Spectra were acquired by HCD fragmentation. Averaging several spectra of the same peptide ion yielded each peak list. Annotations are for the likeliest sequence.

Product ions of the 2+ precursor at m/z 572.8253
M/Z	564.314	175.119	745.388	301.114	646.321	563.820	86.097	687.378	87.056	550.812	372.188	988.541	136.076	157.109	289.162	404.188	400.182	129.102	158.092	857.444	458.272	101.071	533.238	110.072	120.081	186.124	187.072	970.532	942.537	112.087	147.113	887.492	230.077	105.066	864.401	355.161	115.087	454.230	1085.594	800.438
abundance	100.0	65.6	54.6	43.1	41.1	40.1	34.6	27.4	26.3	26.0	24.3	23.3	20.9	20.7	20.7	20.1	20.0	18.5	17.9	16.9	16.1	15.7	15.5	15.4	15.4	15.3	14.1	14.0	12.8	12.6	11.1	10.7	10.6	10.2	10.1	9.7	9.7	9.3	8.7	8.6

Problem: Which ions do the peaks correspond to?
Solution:
y1 +R: 175.119
y7: 687.378
y9 +SL: 887.492
y10 +T: 988.541
b4: 458.272
b9: 857.444
b10 +L: 970.532
y1-H2O: 157.109
y1-NH3: 158.092
a10: 942.537
prec-H2O++: 563.820
prec-NH3++: 564.314
int. PGSTG: 400.182
immonium L/I: 86.097
immonium R-NH3: 112.087

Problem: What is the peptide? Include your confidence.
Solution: RTSLPGSTGLR, very strong

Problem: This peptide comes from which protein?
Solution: Aerobic glycerol-3-phosphate dehydrogenase (glpD, P13035), residues 114 to 124.

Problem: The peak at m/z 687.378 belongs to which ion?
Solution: What appears at m/z 687.378 is y7, namely the last 7 residues (PGSTGLR), charge 1+.

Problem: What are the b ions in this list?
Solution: b4, b9 and b10.

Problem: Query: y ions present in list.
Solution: y1, y7, y9 and y10.